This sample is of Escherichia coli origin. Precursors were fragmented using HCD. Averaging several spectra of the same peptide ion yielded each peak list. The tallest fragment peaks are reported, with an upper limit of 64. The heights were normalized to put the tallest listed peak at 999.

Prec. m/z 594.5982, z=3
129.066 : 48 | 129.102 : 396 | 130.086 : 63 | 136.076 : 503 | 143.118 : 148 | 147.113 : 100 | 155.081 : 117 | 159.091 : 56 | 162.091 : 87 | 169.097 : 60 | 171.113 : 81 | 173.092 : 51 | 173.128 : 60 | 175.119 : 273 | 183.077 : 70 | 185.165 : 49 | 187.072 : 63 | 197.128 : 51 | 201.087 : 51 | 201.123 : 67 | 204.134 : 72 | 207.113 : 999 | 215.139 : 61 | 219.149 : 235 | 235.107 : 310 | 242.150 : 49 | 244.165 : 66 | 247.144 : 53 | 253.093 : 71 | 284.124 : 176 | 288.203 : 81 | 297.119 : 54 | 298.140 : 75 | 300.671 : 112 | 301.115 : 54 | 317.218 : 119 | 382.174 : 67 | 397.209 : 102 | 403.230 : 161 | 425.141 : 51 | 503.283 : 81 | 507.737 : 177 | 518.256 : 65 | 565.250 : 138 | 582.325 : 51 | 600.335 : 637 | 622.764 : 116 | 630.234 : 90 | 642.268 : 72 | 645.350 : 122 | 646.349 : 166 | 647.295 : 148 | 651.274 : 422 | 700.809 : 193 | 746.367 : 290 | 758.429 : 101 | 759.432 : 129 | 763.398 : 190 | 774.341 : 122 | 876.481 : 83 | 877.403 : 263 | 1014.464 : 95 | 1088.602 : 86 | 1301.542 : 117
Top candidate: SFFVGN[Deamidated]DHMVEDVER, almost certain
Modifications: deamidation on N6
Formula: C77H112N20O27S
Explained intensity: 48%
Bonds covered: 12 of 14
From protein: Fructose-1,6-bisphosphatase class 1 (fbp, P0A993)
Location: 310-324
Labelled peaks: 207.113 = a2, 651.274 = y11²⁺, 235.107 = b2, 746.367 = y6, 175.119 = y1, 877.403 = y7, 219.149 = int(FV-CO), 700.809 = y12²⁺, 507.737 = y8²⁺, 403.230 = y3, 647.295 = y5, 565.250 = y9²⁺, 774.341 = y13²⁺, 1301.542 = y11, 622.764 = y10²⁺, 1014.464 = y8, 642.268 = y11-H2O²⁺, 253.093 = int(DH), 382.174 = b3, 518.256 = y4, 247.144 = int(FV), 425.141 = int(GN[Deamidated]DH)